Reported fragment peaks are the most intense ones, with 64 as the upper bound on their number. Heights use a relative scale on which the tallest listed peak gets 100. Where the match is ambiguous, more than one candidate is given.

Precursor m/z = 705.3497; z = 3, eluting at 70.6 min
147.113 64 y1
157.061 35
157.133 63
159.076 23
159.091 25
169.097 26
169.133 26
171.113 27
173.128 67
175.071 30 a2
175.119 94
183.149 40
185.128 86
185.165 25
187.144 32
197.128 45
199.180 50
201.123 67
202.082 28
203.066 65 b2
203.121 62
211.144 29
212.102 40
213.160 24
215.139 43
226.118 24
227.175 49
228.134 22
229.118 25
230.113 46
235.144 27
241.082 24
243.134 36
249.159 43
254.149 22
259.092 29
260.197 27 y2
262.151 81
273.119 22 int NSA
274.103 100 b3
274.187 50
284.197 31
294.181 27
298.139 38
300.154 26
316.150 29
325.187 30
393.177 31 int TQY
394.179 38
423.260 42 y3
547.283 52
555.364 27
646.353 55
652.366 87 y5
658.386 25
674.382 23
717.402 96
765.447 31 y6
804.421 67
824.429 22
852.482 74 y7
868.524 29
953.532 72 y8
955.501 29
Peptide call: SDAMNSAIEELTSITQYLK (prob. 99%)
Modifications: none; Molecular formula: C90H148N22O34S; Matched intensity: 24%; Bonds covered: 9 of 18; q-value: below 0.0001; Source protein: Bifunctional chorismate mutase/prephenate dehydratase (pheA, B6EGD1); Species: Aliivibrio salmonicida; Order not fixed by the main ion series: S1-D2, M4-L11, T15-Q16

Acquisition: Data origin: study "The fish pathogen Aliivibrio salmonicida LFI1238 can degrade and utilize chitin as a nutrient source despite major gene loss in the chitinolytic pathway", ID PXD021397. The sample was prepared from Aliivibrio salmonicida LFI1238. Protein digestion was performed with trypsin. The spectra come from Q Exactive, and fragmentation was by HCD.